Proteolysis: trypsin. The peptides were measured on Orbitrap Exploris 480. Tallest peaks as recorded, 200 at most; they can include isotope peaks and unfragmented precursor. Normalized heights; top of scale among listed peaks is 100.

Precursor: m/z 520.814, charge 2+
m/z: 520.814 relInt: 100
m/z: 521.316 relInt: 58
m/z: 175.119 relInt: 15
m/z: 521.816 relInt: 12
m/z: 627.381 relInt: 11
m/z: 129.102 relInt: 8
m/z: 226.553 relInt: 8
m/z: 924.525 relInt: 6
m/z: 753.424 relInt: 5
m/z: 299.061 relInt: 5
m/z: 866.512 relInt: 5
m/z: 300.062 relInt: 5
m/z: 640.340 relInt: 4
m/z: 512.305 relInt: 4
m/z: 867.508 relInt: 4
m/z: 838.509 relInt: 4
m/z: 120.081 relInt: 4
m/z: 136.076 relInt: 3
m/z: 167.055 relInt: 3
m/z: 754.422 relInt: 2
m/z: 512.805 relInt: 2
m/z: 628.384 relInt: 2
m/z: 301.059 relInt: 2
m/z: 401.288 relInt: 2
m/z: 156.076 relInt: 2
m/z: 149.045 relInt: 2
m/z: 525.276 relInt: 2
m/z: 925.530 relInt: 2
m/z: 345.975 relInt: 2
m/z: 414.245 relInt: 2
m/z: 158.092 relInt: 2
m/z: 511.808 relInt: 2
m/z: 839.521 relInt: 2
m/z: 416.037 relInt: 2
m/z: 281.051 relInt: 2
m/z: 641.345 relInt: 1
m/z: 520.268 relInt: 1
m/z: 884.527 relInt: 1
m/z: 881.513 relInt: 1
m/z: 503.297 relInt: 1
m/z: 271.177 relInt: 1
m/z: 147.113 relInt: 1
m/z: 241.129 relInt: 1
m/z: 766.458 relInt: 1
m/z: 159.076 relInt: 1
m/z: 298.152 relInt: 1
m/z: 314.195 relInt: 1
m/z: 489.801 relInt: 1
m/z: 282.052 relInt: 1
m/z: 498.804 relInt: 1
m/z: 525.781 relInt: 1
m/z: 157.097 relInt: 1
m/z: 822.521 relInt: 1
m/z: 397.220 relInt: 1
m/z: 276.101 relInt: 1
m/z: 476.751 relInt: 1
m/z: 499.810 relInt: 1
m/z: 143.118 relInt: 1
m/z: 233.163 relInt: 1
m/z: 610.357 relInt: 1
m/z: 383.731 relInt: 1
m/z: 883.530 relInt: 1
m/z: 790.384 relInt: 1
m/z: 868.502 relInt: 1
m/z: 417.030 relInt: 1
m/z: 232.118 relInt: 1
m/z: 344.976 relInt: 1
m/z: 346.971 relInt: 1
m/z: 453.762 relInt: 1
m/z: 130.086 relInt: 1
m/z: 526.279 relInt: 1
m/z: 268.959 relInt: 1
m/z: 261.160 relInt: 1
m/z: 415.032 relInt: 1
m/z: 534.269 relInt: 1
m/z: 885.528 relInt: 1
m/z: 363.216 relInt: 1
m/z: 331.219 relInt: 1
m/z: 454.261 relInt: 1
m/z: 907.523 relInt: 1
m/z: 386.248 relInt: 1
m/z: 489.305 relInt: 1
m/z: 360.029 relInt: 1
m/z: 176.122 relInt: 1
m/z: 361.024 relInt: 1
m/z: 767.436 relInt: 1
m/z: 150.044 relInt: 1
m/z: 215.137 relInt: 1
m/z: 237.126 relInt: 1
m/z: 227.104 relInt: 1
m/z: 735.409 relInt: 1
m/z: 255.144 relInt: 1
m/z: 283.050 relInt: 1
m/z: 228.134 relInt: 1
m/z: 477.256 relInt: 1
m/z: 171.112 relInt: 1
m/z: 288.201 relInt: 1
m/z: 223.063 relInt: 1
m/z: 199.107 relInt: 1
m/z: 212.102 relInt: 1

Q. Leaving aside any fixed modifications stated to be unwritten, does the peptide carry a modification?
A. No.

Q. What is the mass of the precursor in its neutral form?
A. Using (m/z − 1.00728) × 2, the mass is 1039.613 Da.

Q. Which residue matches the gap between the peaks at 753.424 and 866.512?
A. Difference 113.088, in line with leucine or isoleucine (L/I) (residue mass 113.084).

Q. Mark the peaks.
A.
a2+ 129.102
b2+ 157.097
y1-NH3+ 158.092
int(GT) 159.076
y1+ 175.119
y1+ isotope 176.122
int(PE-CO) 199.107
int(PE) 227.104
y2-NH3+ 271.177
y2+ 288.201
y5++ 314.195
y6-NH3++ 383.731
a4+ 386.248
b4-NH3+ 397.220
y3+ 401.288
b4+ 414.245
precursor-H2O++ 511.808
precursor-NH3++ 512.305
precursor-NH3++ isotope 512.805
precursor++ 520.814
precursor++ isotope 521.316
precursor++ 2nd isotope 521.816
y5-NH3+ 610.357
y5+ 627.381
y5+ isotope 628.384
b6+ 640.340
b6+ isotope 641.345
b7-H2O+ 735.409
b7+ 753.424
b7+ isotope 754.422
y6-NH3+ 766.458
a8+ 838.509
b8+ 866.512
b8+ isotope 867.508
y7+ 884.527
y7+ isotope 885.528
y8-NH3+ 924.525
y8-NH3+ isotope 925.530

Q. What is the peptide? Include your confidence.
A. VGTRPEIIR
Posterior probability: 98%

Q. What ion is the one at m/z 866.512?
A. Peak at m/z 866.512, assigned b8+: the first 8 residues (VGTRPEII), charge 1+.

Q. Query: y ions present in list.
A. y1, y2, y3, y5 and y7.

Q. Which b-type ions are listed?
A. b2, b4, b6, b7 and b8.

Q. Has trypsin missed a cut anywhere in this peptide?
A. Zero missed sites.